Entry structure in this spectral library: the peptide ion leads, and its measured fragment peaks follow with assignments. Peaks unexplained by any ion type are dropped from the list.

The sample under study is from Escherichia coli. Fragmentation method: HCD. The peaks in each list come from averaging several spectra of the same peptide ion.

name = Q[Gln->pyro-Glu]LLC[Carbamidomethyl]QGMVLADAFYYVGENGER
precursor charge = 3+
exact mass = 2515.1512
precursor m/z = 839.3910
M/Z	Intensity	ion
102.055	0.054	imm. E
120.081	0.685	imm. F
133.043	0.296	imm. C(cam)
136.076	0.908	imm. Y
175.119	0.254	y1+
185.165	0.069	internal-VL-CO
213.160	0.050	internal-VL
288.138	0.056	internal-GMV
289.096	0.204	internal-C[Carbamidomethyl]Q
299.139	0.100	internal-YY-CO
300.155	0.094	internal-LAD
327.133	0.079	internal-YY
338.207	0.132	b3+
346.116	0.070	internal-C[Carbamidomethyl]QG
361.183	0.084	y3+
475.225	0.177	y4+
498.239	0.074	b4+
604.266	0.123	y5+
644.265	0.062	y6-NH3+
661.289	1.000	y6+
683.318	0.737	b6+
760.358	0.610	y7+
814.358	0.208	b7+
913.426	0.198	b8+
923.421	0.620	y8+
1086.481	0.390	y9+
1233.551	0.142	y10+
//
Est. probability: 99%

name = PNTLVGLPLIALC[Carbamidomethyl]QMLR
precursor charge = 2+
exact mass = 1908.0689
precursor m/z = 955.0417
M/Z	Intensity	ion
175.119	0.036	y1+
184.109	0.033	a2+
212.103	0.313	b2+
215.139	0.030	internal-TL
216.099	0.041	internal-NT
285.155	0.058	a3+
295.139	0.167	b3-H2O+
313.151	0.345	b3+
398.237	0.046	a4+
408.224	0.113	b4-H2O+
426.235	0.244	b4+
507.289	0.040	b5-H2O+
525.303	0.056	b5+
564.313	0.035	b6-H2O+
582.323	0.045	b6+
677.395	0.033	b7-H2O+
678.382	0.047	b7-NH3+
891.452	0.052	y7+
1004.526	0.061	y8+
1214.675	1.000	y10+
1327.778	0.046	y11+
1384.775	0.421	y12+
1483.845	0.165	y13+
//
Est. probability: 99%

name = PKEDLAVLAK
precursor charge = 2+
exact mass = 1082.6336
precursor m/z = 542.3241
M/Z	Intensity	ion
84.045	0.041	imm. E-H2O
84.081	0.317	imm. K-NH3
86.097	0.378	imm. L/I
129.102	1.000	y1-H2O+
130.086	0.139	y1-NH3+
147.113	0.241	y1+
200.139	0.043	y2-H2O+
201.124	0.026	y2-NH3+
218.150	0.124	y2+
226.155	0.174	b2+
300.158	0.031	internal-DLA
331.234	0.087	y3+
355.196	0.051	b3+
430.302	0.033	y4+
493.799	0.062	y9++
614.424	0.040	y6+
654.348	0.036	b6+
729.453	0.056	y7+
753.408	0.055	b7+
858.491	0.173	y8+
986.588	0.037	y9+
//
Est. probability: 99%

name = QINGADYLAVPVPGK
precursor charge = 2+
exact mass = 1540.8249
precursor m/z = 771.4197
M/Z	Intensity	ion
101.071	0.059	a1+
129.102	0.140	y1-H2O+
130.086	0.096	y1-NH3+
136.076	0.219	imm. Y
147.113	0.214	y1+
204.134	0.105	y2+
214.155	0.344	a2+
242.150	0.227	b2+
283.176	0.071	y3-H2O+
301.187	1.000	y3+
339.166	0.062	b3-NH3+
396.186	0.128	b4-NH3+
497.307	0.326	y5+
582.253	0.056	b6-NH3+
596.375	0.066	y6+
667.412	0.061	y7+
928.450	0.058	b9-H2O+
1027.515	0.088	b10-H2O+
1300.685	0.059	y13+
//
Est. probability: 99%